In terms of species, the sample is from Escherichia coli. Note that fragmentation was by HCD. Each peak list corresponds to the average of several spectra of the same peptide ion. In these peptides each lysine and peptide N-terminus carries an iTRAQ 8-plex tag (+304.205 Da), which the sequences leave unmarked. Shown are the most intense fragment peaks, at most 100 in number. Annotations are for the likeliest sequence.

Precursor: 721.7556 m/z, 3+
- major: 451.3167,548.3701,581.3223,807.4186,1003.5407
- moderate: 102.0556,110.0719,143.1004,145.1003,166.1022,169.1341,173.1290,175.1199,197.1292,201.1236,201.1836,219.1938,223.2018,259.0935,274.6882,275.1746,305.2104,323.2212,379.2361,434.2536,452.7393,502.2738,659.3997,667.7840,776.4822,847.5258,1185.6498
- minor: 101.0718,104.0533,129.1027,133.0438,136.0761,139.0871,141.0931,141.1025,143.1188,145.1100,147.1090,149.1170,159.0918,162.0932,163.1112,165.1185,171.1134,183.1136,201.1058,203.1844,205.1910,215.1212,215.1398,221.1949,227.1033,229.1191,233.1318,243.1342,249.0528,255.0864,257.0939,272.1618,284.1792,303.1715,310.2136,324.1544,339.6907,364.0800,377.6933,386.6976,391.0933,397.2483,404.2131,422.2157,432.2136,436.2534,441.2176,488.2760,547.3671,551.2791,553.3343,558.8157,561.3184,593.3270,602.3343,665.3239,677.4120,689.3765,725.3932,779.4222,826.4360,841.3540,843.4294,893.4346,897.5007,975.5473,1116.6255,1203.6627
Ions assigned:
102.0556 immonium E
272.1618 int. SIA
274.6882 y2++
305.2104 cleaved tag
310.2136 int. PVI
324.1544 int. PEP
397.2483 int. PVIS
434.2536 b1
451.3167 y1
548.3701 y2
553.3343 a2
581.3223 b2
659.3997 y3-H2O
677.4120 y3
776.4822 y4
779.4222 a4
807.4186 b4
847.5258 y5
975.5473 a6
1003.5407 b6
1116.6255 b7
1185.6498 b8-H2O
1203.6627 b8
Candidate peptides: {"EFPEPVISIAVEPK": "99%"}
PTMs: only the fixed ones
Calculated mass: 2162.2448 Da
Explained intensity: 43%
Bond coverage: 11 of 13
Source protein: Elongation factor G (fusA, P0A6M8)
Taxon: Escherichia coli
Order not fixed by the main ion series: P3-E4, P5-V6